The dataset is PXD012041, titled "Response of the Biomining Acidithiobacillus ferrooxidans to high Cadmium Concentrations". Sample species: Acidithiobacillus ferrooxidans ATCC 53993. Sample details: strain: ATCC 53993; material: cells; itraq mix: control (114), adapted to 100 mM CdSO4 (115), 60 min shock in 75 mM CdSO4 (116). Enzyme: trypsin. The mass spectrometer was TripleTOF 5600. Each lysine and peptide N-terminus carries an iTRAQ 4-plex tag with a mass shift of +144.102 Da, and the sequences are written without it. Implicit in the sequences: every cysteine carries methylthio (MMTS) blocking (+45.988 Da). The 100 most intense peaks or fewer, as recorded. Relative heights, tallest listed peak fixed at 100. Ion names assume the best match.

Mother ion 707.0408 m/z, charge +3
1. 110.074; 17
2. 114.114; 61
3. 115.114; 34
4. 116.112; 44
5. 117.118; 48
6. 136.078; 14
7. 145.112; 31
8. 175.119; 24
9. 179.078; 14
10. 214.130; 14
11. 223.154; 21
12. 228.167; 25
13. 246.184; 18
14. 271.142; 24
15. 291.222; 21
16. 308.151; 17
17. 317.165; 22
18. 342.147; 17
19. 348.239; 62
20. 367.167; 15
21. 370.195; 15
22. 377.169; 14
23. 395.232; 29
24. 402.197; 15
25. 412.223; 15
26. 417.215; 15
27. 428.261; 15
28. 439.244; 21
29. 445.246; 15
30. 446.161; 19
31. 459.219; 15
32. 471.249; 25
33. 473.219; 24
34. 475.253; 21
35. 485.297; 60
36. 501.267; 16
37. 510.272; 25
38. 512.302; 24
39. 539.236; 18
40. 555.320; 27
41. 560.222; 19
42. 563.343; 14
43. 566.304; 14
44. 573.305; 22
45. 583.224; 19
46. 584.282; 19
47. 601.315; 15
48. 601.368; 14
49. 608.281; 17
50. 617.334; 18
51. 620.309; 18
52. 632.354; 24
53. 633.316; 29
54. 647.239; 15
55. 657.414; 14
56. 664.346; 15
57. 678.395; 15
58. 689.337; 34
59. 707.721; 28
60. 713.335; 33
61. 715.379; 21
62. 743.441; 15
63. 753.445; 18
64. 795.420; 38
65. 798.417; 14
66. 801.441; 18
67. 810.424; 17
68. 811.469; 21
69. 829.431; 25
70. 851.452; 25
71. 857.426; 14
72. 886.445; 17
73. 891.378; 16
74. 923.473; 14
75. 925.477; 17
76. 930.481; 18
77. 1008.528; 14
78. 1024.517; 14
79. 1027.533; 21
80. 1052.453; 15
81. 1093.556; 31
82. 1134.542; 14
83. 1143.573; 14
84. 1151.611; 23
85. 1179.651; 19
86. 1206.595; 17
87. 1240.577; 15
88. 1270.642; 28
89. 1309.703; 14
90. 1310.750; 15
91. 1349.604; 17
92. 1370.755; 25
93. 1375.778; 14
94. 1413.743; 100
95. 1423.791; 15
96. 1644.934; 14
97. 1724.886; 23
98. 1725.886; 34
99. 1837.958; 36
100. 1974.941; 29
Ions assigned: 348.24 is y2+ +GK; 485.30 is y3+ +H; 632.35 is y4+ +F; 795.42 is y5+ +Y; 1724.89 is y13+; 1837.96 is y14+ +I; 923.47 is b8+; 886.45 is b13++; 1179.65 is y7-NH3+; 110.07 is immonium H; 136.08 is immonium Y; 114.11 is reporter ion; 115.11 is reporter ion; 116.11 is reporter ion; 117.12 is reporter ion; 1725.89 is y13+ M+1
Matches:
- HIGGADDLEKYFHGK (secure)
Modified residues: only the fixed ones | Elemental formula: C88[13C]9H147N24[15N]3O26 | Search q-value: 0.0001 | Organism: Acidithiobacillus ferrooxidans